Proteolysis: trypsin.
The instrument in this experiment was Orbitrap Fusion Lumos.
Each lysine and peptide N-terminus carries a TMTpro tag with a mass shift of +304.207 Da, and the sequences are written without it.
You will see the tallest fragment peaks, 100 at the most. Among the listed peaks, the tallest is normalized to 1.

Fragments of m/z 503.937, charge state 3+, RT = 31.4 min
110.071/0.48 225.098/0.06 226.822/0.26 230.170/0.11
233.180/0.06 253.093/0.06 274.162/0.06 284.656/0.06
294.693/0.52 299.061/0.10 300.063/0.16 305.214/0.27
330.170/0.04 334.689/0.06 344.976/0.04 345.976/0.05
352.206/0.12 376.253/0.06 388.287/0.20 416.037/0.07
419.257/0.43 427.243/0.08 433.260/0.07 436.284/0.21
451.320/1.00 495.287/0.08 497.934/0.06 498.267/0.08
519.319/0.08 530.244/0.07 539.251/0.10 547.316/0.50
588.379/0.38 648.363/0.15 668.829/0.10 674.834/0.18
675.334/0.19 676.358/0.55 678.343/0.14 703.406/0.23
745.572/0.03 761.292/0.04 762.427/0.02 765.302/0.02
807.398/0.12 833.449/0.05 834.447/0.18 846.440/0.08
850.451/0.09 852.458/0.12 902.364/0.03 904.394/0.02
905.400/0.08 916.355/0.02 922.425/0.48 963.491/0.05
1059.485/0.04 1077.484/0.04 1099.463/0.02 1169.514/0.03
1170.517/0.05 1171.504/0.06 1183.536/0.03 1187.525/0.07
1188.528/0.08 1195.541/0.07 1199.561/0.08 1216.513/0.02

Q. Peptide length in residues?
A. The peptide is 7 residues long.

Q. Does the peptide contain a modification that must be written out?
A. No, none.

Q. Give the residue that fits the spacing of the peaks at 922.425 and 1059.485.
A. Gap: 137.060 | Match: histidine (H) | Residue mass: 137.059

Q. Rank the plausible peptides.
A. NQEMDHK - confident, 99%

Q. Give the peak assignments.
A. [(110.071, "imm(H)"), (225.098, "internal-DH-CO"), (253.093, "internal-DH"), (294.693, "y2++"), (305.214, "whole tag"), (352.206, "y3++"), (419.257, "b1"), (451.320, "y1"), (497.934, "precursor-H2O+++"), (498.267, "precursor-NH3+++"), (519.319, "a2"), (530.244, "b6++"), (547.316, "b2"), (588.379, "y2"), (648.363, "a3"), (676.358, "b3"), (703.406, "y3"), (807.398, "b4"), (834.447, "y4"), (905.400, "b5-NH3"), (922.425, "b5"), (963.491, "y5"), (1059.485, "b6")]